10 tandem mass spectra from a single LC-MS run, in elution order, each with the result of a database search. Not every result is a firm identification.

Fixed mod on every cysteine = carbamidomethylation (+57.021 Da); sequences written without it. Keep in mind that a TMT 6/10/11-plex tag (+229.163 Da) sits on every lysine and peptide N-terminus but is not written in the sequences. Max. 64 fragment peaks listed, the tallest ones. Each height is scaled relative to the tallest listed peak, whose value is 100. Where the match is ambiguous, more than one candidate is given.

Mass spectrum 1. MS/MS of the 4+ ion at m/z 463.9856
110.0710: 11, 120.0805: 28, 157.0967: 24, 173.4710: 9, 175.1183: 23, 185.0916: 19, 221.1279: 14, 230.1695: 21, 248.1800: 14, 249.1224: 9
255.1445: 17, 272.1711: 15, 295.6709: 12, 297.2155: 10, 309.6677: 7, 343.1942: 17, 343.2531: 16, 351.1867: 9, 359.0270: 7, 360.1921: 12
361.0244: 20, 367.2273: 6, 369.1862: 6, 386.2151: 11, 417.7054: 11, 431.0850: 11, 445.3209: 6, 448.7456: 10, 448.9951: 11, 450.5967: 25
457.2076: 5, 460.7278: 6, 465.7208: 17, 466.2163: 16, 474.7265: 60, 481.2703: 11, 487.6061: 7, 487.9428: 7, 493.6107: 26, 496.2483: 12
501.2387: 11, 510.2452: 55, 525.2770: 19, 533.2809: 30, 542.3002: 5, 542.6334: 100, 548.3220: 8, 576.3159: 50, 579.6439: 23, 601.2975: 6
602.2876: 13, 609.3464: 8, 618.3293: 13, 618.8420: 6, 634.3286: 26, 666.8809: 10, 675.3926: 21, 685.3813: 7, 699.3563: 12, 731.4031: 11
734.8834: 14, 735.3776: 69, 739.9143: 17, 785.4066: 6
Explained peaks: {"175.1183": "y1", "272.1711": "y2", "386.2151": "y3", "533.2809": "y4", "634.3286": "y5", "735.3776": "y6", "367.2273": "b1", "481.2703": "b2", "618.3293": "b3", "309.6677": "b3^2+", "360.1921": "b4^2+", "417.7054": "b5^2+", "474.7265": "b6^2+", "510.2452": "b7^2+", "255.1445": "y2-NH3", "369.1862": "y3-NH3", "601.2975": "b3-NH3", "351.1867": "b4-H2O^2+", "465.7208": "b6-H2O^2+", "466.2163": "b6-NH3^2+", "501.2387": "b7-H2O^2+", "221.1279": "int TF-CO", "249.1224": "int TF", "110.0710": "H immonium", "120.0805": "F immonium", "230.1695": "intact tag"}
Top candidate: HNHTN(+0.98)NAVTTFNPR
Estimated confidence: 80%
Other candidates: HNHTNN(+0.98)AVTTFNPR 15%

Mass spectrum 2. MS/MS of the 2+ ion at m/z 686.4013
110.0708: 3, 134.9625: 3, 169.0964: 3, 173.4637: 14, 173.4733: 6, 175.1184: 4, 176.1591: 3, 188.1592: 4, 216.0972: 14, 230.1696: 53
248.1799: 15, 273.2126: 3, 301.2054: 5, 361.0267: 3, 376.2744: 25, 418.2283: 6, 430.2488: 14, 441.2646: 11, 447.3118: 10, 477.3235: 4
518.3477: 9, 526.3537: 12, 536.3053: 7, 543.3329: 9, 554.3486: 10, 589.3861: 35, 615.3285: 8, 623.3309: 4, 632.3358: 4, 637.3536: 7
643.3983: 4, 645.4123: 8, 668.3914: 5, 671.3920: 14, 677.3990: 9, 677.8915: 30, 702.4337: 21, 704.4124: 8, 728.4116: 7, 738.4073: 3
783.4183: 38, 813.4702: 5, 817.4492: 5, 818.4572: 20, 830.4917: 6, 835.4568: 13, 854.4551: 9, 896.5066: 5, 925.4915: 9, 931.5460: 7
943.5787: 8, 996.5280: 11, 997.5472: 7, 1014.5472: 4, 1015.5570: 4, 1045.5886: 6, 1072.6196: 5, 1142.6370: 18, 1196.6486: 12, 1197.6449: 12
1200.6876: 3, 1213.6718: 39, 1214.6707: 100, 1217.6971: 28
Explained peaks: {"376.2744": "y1", "447.3118": "y2", "518.3477": "y3", "589.3861": "y4", "704.4124": "y5", "818.4572": "y6", "931.5460": "y7", "1045.5886": "y8", "441.2646": "b2", "554.3486": "b3", "668.3914": "b4", "783.4183": "b5", "854.4551": "b6", "925.4915": "b7", "996.5280": "b8", "526.3537": "a3", "677.3990": "precursor-H2O^2+", "677.8915": "precursor-NH3^2+", "230.1696": "intact tag"}
Top candidate: PNINDAAAK
Estimated confidence: 99%

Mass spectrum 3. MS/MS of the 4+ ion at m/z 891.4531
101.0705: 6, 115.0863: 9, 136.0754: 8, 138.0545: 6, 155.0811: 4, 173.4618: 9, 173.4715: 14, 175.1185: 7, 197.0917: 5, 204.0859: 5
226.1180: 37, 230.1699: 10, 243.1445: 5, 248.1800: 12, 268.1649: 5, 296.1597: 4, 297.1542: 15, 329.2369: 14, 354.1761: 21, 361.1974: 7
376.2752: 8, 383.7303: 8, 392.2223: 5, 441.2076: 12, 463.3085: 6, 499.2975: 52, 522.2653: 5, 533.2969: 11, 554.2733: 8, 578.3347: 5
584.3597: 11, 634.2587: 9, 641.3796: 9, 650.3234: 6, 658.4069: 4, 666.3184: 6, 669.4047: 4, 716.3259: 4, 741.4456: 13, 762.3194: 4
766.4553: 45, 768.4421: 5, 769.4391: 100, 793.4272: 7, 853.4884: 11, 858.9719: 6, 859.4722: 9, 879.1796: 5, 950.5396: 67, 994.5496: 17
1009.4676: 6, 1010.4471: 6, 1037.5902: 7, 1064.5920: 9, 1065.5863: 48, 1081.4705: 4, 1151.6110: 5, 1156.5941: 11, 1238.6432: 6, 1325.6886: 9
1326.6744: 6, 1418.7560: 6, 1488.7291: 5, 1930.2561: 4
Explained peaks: {"175.1185": "y1", "499.2975": "y4", "669.4047": "y6", "766.4553": "y7", "383.7303": "y7^2+", "853.4884": "y8", "950.5396": "y9", "1064.5920": "y10", "1151.6110": "y11", "1238.6432": "y12", "1325.6886": "y13", "1488.7291": "y14", "329.2369": "b1", "584.3597": "b4", "641.3796": "b5", "769.4391": "b6", "994.5496": "b8", "1065.5863": "b9", "1418.7560": "b12", "741.4456": "a6", "1037.5902": "a9", "155.0811": "int PG", "226.1180": "int QP", "268.1649": "int PGI", "297.1542": "int PQA", "354.1761": "int QPQ", "441.2076": "int QQPS", "522.2653": "int PQAPQ", "650.3234": "int PQAPQQ", "666.3184": "int PQQPSQ", "101.0705": "Q immonium", "136.0754": "Y immonium", "230.1699": "intact tag"}
Top candidate: VPSAGQPQAPQQPSQQSQYSSSNPSPGIPNLR with an M+1 precursor
Estimated confidence: 98%

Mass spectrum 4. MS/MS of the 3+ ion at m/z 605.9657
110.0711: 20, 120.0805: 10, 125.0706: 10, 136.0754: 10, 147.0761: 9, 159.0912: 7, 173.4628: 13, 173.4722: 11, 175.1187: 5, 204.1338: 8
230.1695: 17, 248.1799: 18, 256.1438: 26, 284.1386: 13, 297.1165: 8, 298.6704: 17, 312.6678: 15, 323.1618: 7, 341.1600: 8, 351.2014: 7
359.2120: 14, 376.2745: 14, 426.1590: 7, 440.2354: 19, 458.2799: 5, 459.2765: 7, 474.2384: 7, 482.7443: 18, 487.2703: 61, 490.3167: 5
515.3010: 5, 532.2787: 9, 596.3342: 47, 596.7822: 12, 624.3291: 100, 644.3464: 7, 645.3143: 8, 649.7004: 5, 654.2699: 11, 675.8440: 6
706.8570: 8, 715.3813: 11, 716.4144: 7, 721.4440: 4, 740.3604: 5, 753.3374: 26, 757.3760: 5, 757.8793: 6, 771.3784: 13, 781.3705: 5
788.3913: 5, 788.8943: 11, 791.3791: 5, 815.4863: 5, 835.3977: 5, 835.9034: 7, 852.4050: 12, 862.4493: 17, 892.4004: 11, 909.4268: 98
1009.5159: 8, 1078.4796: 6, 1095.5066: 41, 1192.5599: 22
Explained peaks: {"147.0761": "y1", "426.1590": "y3", "654.2699": "y5", "753.3374": "y6", "852.4050": "y7", "909.4268": "y8", "1095.5066": "y9", "1192.5599": "y10", "359.2120": "b1", "487.2703": "b2", "624.3291": "b3", "312.6678": "b3^2+", "482.7443": "b6^2+", "532.2787": "b7^2+", "771.3784": "b11^2+", "892.4004": "y8-NH3", "1078.4796": "y9-NH3", "459.2765": "a2", "596.3342": "a3", "256.1438": "int PW-CO", "284.1386": "int PW", "341.1600": "int PWG", "110.0711": "H immonium", "159.0912": "W immonium", "230.1695": "intact tag"}
Top candidate: EQHPWGVVVEEQQ and a sodium ion in place of a proton (+21.982 Da), position not fixed by the fragments
Estimated confidence: 90%

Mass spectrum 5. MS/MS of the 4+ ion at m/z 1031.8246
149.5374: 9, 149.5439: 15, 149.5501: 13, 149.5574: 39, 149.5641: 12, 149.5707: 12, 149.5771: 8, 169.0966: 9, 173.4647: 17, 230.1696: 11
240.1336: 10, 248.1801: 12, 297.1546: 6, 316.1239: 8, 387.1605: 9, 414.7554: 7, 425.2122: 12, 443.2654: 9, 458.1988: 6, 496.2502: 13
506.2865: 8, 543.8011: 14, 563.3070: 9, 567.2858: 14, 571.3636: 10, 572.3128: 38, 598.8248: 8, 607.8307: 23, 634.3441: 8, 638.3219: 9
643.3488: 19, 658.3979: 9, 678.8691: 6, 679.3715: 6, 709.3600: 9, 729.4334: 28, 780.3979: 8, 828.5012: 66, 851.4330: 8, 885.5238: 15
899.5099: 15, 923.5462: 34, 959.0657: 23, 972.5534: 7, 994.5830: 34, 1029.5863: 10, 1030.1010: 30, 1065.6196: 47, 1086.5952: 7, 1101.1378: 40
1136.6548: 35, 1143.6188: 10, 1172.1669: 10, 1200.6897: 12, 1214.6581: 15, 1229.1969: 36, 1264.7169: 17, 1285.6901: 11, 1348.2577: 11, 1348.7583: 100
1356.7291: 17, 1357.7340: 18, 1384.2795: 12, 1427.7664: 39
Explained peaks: {"923.5462": "y10^2+", "959.0657": "y11^2+", "994.5830": "y12^2+", "1030.1010": "y13^2+", "1065.6196": "y14^2+", "1101.1378": "y15^2+", "1136.6548": "y16^2+", "1172.1669": "y17^2+", "1200.6897": "y18^2+", "1229.1969": "y19^2+", "1264.7169": "y20^2+", "1348.7583": "y22^2+", "899.5099": "y22^3+", "1384.2795": "y23^2+", "571.3636": "b3", "658.3979": "b4", "729.4334": "b5", "828.5012": "b6", "885.5238": "b7", "972.5534": "b8", "1086.5952": "b10", "1143.6188": "b11", "1214.6581": "b12", "1285.6901": "b13", "1356.7291": "b14", "1427.7664": "b15", "169.0966": "int AP", "240.1336": "int AAP", "297.1546": "int PAAG", "425.2122": "int PAAGGA", "230.1696": "intact tag", "1357.7340": "b14 isotope"}
Top candidate: DLLSAVGSGGGAAAAPAAGGAAAAAAAPAEEAKEEKK with an M+1 precursor
Estimated confidence: 99%

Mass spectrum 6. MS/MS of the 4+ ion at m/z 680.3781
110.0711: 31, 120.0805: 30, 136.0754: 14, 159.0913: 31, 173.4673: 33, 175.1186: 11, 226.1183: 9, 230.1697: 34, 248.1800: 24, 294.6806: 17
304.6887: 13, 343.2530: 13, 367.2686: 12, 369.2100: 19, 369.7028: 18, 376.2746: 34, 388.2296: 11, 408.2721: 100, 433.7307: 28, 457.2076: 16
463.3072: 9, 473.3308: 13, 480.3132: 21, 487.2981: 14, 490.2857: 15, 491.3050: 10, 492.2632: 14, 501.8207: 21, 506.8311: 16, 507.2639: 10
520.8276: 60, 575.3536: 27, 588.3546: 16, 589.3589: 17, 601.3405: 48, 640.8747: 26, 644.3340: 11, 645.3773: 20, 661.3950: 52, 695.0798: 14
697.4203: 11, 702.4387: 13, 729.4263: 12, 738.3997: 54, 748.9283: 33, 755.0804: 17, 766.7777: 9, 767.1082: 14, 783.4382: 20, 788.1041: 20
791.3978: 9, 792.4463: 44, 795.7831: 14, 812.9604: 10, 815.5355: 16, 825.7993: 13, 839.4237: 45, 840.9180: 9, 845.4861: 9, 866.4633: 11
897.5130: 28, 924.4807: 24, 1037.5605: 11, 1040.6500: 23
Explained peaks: {"175.1186": "y1", "388.2296": "y4", "487.2981": "y5", "601.3405": "y6", "738.3997": "y7", "369.7028": "y7^2+", "924.4807": "y8", "1037.5605": "y9", "839.4237": "y15^2+", "343.2530": "b1", "815.5355": "b3", "408.2721": "b3^2+", "1040.6500": "b5", "520.8276": "b5^2+", "748.9283": "b9^2+", "792.4463": "b10^2+", "897.5130": "b12^2+", "783.4382": "b10-H2O^2+", "226.1183": "int PQ", "457.2076": "int PPFD", "110.0711": "H immonium", "120.0805": "F immonium", "159.0913": "W immonium", "230.1697": "intact tag"}
Top candidate: IKDPQPPFDSPLWHNVGGVR with an M+1 precursor
Estimated confidence: 99%

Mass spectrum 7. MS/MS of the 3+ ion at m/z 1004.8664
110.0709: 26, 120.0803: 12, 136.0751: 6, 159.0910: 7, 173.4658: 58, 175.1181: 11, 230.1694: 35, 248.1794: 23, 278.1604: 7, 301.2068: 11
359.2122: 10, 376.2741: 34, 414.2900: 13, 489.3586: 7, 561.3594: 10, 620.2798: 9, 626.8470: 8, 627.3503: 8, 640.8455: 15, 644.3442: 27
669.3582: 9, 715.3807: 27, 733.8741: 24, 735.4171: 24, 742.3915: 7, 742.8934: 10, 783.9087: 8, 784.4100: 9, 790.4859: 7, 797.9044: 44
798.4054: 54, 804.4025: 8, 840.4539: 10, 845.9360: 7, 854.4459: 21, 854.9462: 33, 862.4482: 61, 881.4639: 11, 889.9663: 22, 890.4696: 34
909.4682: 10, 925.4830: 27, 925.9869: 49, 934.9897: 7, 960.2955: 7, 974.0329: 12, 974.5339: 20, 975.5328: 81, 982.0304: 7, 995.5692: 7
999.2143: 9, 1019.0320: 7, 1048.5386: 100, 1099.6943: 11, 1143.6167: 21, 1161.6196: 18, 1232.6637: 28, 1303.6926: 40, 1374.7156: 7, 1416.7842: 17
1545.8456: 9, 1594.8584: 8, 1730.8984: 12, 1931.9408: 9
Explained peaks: {"175.1181": "y1", "735.4171": "y6", "1048.5386": "y9", "1161.6196": "y10", "1232.6637": "y11", "1303.6926": "y12", "1416.7842": "y13", "1730.8984": "y16", "359.2122": "b1", "644.3442": "b4", "715.3807": "b5", "862.4482": "b6", "975.5328": "b7", "1143.6167": "b9", "640.8455": "b10^2+", "669.3582": "b11^2+", "733.8741": "b12^2+", "797.9044": "b13^2+", "854.4459": "b14^2+", "889.9663": "b15^2+", "925.4830": "b16^2+", "982.0304": "b17^2+", "845.9360": "b14-NH3^2+", "620.2798": "int PAHGEQ", "110.0709": "H immonium", "120.0803": "F immonium", "230.1694": "intact tag", "798.4054": "b13^2+ isotope", "854.9462": "b14^2+ isotope", "890.4696": "b15^2+ isotope", "925.9869": "b16^2+ isotope"}
Top candidate: EAVDAFLPAHGEQLAAIPTDVNFVTR with an M+2 precursor
Estimated confidence: 99%

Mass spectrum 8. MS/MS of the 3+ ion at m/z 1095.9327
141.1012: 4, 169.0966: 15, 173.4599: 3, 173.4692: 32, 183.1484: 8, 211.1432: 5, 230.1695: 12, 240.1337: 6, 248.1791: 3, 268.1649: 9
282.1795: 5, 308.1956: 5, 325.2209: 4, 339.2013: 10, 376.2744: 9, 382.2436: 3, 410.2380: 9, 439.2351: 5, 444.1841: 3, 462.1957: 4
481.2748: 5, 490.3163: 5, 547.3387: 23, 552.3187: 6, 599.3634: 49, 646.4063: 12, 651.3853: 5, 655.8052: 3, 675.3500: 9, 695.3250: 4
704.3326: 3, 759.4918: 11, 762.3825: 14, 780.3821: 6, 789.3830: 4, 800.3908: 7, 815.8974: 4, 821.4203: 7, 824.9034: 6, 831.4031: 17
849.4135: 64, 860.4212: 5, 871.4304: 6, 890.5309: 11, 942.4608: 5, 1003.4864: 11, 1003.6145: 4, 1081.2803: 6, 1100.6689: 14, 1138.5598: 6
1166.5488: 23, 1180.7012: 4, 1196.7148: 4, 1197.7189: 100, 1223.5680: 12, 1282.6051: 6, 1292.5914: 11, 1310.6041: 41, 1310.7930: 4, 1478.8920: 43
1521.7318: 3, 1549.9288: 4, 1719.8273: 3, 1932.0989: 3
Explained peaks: {"376.2744": "y1", "490.3163": "y2", "547.3387": "y3", "646.4063": "y4", "759.4918": "y5", "890.5309": "y6", "1003.6145": "y7", "1100.6689": "y8", "1197.7189": "y9", "599.3634": "y9^2+", "1310.7930": "y10", "675.3500": "b4", "762.3825": "b5", "849.4135": "b6", "1003.4864": "b8", "1166.5488": "b9", "1223.5680": "b10", "1310.6041": "b11", "1719.8273": "b16", "1180.7012": "y9-NH3", "831.4031": "b6-H2O", "1292.5914": "b11-H2O", "821.4203": "a6", "1138.5598": "a9", "1282.6051": "a11", "183.1484": "int PL-CO", "211.1432": "int PL", "268.1649": "int PLG", "282.1795": "int ALP", "308.1956": "int LPP", "339.2013": "int PLGA", "410.2380": "int PLGAA", "439.2351": "int PPIM", "462.1957": "int PGYGS", "481.2748": "int PLGAAA", "552.3187": "int PPIML", "651.3853": "int PPIMLV", "230.1695": "intact tag"}
Top candidate: ESTQSSPGYGSPLGAAAP(+15.99)ALPPIMLVGNK with an M+1 precursor
Estimated confidence: 90%

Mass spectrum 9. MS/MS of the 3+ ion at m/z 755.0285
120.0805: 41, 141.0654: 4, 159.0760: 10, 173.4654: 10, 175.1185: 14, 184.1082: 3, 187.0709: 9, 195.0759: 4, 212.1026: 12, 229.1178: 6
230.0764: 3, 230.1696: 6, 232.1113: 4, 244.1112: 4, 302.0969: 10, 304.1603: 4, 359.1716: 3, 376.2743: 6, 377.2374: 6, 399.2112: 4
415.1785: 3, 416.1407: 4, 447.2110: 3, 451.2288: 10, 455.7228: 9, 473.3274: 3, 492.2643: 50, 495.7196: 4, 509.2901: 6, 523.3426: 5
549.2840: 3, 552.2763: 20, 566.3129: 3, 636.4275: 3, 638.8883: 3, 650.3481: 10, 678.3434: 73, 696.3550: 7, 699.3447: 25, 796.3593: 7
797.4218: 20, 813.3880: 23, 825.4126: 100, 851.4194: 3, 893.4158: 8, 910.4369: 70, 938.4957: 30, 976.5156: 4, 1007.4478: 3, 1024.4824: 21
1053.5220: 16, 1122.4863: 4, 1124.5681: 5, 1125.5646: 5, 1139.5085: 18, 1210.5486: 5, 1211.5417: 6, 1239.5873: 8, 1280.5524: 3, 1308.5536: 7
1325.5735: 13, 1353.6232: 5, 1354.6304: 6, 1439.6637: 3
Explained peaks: {"175.1185": "y1", "304.1603": "y2", "451.2288": "y3", "552.2763": "y4", "699.3447": "y5", "813.3880": "y6", "910.4369": "y7", "455.7228": "y7^2+", "1024.4824": "y8", "1139.5085": "y9", "1210.5486": "y10", "1325.5735": "y11", "377.2374": "b1", "492.2643": "b2", "678.3434": "b3", "825.4126": "b4", "938.4957": "b5", "1053.5220": "b6", "1124.5681": "b7", "1239.5873": "b8", "1353.6232": "b9", "796.3593": "y6-NH3", "893.4158": "y7-NH3", "447.2110": "y7-NH3^2+", "1007.4478": "y8-NH3", "1122.4863": "y9-NH3", "1308.5536": "y11-NH3", "650.3481": "a3", "797.4218": "a4", "159.0760": "int N(+0.98)A-CO", "184.1082": "int NP-CO", "187.0709": "int N(+0.98)A", "212.1026": "int NP", "229.1178": "int LN(+0.98)", "230.0764": "int DN", "302.0969": "int N(+0.98)AD", "359.1716": "int PNF", "415.1785": "int LN(+0.98)AD", "416.1407": "int N(+0.98)ADN", "120.0805": "F immonium", "230.1696": "intact tag", "1125.5646": "b7 isotope", "1211.5417": "y10 isotope", "1354.6304": "b9 isotope"}
Top candidate: FDWFLN(+0.98)ADNPNFTFER
Estimated confidence: 99%

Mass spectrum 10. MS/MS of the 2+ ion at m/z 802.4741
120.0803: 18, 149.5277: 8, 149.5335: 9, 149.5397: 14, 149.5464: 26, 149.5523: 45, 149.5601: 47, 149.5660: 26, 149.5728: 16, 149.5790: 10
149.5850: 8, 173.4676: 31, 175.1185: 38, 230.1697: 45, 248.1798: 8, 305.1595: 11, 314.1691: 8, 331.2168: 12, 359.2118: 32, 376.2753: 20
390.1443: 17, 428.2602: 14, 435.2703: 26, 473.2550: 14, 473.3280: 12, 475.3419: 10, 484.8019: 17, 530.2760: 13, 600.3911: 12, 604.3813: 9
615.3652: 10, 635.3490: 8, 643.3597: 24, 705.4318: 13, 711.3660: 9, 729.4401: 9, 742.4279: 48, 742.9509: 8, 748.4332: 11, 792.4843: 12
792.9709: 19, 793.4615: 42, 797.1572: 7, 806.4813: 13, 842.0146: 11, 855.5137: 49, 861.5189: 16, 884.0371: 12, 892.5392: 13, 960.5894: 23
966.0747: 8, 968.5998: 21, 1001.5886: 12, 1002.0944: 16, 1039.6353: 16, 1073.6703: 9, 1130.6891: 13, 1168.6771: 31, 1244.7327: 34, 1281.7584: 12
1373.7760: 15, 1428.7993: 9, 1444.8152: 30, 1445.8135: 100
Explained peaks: {"175.1185": "y1", "435.2703": "y3", "635.3490": "y5", "748.4332": "y6", "861.5189": "y7", "960.5894": "y8", "1073.6703": "y9", "1130.6891": "y10", "1244.7327": "y11", "359.2118": "b1", "473.2550": "b2", "530.2760": "b3", "643.3597": "b4", "742.4279": "b5", "855.5137": "b6", "968.5998": "b7", "1039.6353": "b8", "1168.6771": "b9", "1281.7584": "b10", "305.1595": "y2-NH3", "331.2168": "a1", "615.3652": "a4", "792.9709": "precursor-H2O^2+", "793.4615": "precursor-NH3^2+", "314.1691": "int LAE", "120.0803": "F immonium", "230.1697": "intact tag"}
Top candidate: ENGLVLLAELFR with an M+1 precursor
Estimated confidence: 99%

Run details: Sampled organism(s): Thermochaetoides thermophila. Recorded for this sample: strain: CGMCC 3.17990; material: mycelium; medium: CCM medium; time: 3 days growth; temperature: 30, 50 and 55 °C mixed in one TMT set; fraction: 1. Digest: trypsin. Peptides were fragmented with HCD and the spectra were recorded on Q Exactive Plus.